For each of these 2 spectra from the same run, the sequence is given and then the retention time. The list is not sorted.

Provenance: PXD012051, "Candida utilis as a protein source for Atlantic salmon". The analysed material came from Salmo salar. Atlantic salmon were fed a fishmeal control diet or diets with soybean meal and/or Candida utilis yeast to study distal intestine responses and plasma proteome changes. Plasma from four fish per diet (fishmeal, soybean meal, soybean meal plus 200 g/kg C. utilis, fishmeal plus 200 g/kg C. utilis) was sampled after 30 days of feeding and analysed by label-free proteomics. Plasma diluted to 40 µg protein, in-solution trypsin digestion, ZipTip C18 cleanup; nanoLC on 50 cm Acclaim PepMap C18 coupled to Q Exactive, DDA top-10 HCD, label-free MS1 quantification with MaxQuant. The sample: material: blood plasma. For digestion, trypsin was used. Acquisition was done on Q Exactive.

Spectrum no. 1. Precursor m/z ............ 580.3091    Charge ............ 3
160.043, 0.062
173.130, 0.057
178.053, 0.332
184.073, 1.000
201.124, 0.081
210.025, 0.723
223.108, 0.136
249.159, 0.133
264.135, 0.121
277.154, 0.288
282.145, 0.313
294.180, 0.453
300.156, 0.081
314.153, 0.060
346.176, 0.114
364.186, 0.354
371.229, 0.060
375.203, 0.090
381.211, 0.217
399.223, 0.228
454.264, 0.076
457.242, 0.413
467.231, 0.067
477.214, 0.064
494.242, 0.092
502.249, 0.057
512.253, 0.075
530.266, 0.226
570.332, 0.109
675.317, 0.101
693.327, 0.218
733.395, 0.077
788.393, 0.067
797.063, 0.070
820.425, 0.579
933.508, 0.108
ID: PTTVMYLLSYIYFK
Posterior probability: 99%
Peak assignments: internal TV-CO at 173.13; internal TV at 201.12; y2-NH3+ at 277.15; b3-H2O+ at 282.15; y2+ at 294.18; b3+ at 300.16; internal LSY-H2O at 346.18; internal LSY at 364.19; a4+ at 371.23; b4-H2O+ at 381.21; b4+ at 399.22; y3+ at 457.24; b5-H2O+ at 512.25; b5+ at 530.27; y4+ at 570.33; b6-H2O+ at 675.32; b6+ at 693.33; y5+ at 733.40; b7-H2O+ at 788.39; y6+ at 820.43; y7+ at 933.51
Elution time: 145.9 minutes

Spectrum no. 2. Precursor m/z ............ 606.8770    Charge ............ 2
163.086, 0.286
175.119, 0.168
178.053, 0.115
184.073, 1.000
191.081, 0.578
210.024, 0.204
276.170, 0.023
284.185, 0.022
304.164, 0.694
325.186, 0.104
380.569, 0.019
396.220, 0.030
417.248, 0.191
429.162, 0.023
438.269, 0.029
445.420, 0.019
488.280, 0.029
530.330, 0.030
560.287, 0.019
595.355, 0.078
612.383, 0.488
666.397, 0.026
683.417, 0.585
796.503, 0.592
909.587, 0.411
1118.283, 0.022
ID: (+43.01)-FILLAPNILR
Posterior probability: 90%
Peak assignments: a1+ at 163.09; y1+ at 175.12; b1+ at 191.08; a2+ at 276.17; b2+ at 304.16; internal PNI at 325.19; b3+ at 417.25; internal PNIL at 438.27; b4+ at 530.33; y5-NH3+ at 595.36; y5+ at 612.38; y6-NH3+ at 666.40; y6+ at 683.42; y7+ at 796.50; y8+ at 909.59
Elution time: 159.7 minutes